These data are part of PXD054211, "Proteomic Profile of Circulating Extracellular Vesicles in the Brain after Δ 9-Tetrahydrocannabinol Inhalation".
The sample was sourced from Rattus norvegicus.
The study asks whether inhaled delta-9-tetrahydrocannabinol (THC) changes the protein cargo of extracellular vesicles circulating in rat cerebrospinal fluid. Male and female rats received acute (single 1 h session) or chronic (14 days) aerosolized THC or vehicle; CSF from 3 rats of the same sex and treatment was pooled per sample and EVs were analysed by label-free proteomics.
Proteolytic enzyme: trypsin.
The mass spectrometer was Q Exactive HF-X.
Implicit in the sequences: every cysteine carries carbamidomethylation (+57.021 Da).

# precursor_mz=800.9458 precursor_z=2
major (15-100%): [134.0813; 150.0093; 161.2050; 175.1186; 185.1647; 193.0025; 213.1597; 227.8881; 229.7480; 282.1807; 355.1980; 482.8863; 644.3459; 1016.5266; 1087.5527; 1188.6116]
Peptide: VISLTACLVNQNLR
Probability: 90%
Runners-up: none close
Molecular formula: C68H121N21O21S | Theoretical neutral mass: 1599.8767 Da | Bond coverage: 5 of 13 | Source protein: Thy-1 membrane glycoprotein (Thy1, P01830) | Measured neutral mass: 1599.877 Da | Order not shown by the fragments: V1-I2, S3-L4, T5-A6, C7-V9, N10-L13
Peak assignments: y1 (175.1186); a2 (185.1647); b2 (213.1597); b3-H2O (282.1807); y5 (644.3459); y8 (1016.5266); y10 (1188.6116)